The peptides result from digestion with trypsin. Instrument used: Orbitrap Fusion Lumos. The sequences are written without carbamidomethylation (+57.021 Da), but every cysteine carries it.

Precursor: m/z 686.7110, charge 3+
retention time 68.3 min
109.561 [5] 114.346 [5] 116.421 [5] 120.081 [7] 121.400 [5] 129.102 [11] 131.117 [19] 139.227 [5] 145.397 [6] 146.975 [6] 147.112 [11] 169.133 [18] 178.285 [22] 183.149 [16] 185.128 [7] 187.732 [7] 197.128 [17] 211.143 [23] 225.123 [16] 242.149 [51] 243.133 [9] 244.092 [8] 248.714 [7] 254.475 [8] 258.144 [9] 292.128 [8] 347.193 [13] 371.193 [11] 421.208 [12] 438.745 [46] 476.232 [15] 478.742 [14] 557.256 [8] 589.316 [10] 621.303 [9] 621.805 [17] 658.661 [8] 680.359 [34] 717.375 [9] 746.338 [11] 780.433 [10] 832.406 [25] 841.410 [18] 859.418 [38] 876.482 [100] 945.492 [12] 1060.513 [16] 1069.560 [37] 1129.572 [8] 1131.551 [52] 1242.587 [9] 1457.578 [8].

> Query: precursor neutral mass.
The calculation (m/z − 1.00728) × 3 returns 2057.111 Da.

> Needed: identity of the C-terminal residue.
Lysine [K].

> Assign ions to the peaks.
- 147.112: y1 +K
- 680.359: y5
- 876.482: y7 +PV
- 438.745: y7 2+
- 258.144: b2 +EK
- 746.338: b6
- 859.418: b7 +L
- 478.742: b8 2+ +P
- 1069.560: b9 +L
- 129.102: y1-H2O
- 421.208: y3-NH3
- 841.410: b7-H2O
- 371.193: internal LEQ

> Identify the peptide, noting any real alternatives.
EKMDELLPLIPVLEQYK (secure)

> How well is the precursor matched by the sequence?
Theoretical m/z = 686.7112, thus error = -0.3 ppm.